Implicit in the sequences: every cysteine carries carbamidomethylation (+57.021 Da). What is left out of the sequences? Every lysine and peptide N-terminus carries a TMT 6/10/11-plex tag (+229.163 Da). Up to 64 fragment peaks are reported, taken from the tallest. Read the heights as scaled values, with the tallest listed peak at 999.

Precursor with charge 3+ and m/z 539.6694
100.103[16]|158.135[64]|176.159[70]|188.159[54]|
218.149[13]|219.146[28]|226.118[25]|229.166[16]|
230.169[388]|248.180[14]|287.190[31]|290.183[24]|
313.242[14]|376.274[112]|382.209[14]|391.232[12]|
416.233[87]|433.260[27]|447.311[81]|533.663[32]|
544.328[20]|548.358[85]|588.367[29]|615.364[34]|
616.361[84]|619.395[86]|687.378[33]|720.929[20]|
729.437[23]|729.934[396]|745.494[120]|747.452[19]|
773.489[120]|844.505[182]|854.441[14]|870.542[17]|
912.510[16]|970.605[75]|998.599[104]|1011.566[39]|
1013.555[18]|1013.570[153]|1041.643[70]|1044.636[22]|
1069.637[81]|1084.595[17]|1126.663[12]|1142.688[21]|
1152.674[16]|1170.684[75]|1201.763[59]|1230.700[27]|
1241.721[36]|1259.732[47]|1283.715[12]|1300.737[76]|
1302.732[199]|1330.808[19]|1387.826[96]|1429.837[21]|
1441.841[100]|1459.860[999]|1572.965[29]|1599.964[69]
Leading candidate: GEKPQATAK 99%
PTMs: only the fixed ones
Elemental formula: C63[13C]12H128N15[15N]3O20
Theoretical neutral mass: 1615.9866 Da
Error: -0.1 ppm
Bonds covered: 8 of 8
Observed mass: 1615.986 Da
Order not shown by the fragments: none
Labelled peaks:
100.103[16] (?)|158.135[64] (?)|176.159[70] (?)|188.159[54] (?)|
218.149[13] (?)|219.146[28] (?)|226.118[25] (?)|229.166[16] (?)|
230.169[388] (whole tag)|248.180[14] (?)|287.190[31] (b1)|290.183[24] (?)|
313.242[14] (?)|376.274[112] (y1)|382.209[14] (?)|391.232[12] (?)|
416.233[87] (b2)|433.260[27] (?)|447.311[81] (y2)|533.663[32] (prec-H2O^3)|
544.328[20] (?)|548.358[85] (y3)|588.367[29] (?)|615.364[34] (?)|
616.361[84] (?)|619.395[86] (y4)|687.378[33] (?)|720.929[20] (?)|
729.437[23] (y5-H2O)|729.934[396] (?)|745.494[120] (a3)|747.452[19] (y5)|
773.489[120] (b3)|844.505[182] (y6)|854.441[14] (?)|870.542[17] (b4)|
912.510[16] (?)|970.605[75] (a5)|998.599[104] (b5)|1011.566[39] (?)|
1013.555[18] (?)|1013.570[153] (?)|1041.643[70] (a6)|1044.636[22] (?)|
1069.637[81] (b6)|1084.595[17] (?)|1126.663[12] (?)|1142.688[21] (a7)|
1152.674[16] (b7-H2O)|1170.684[75] (b7)|1201.763[59] (y7)|1230.700[27] (?)|
1241.721[36] (b8)|1259.732[47] (?)|1283.715[12] (?)|1300.737[76] (?)|
1302.732[199] (?)|1330.808[19] (y8)|1387.826[96] (?)|1429.837[21] (?)|
1441.841[100] (?)|1459.860[999] (?)|1572.965[29] (?)|1599.964[69] (?)

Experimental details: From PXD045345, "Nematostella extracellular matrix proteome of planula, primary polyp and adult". Origin (species): Nematostella vectensis. The sample: material: decellularized mesoglea (extracellular matrix). The proteins were cleaved with trypsin. Recorded on Q Exactive.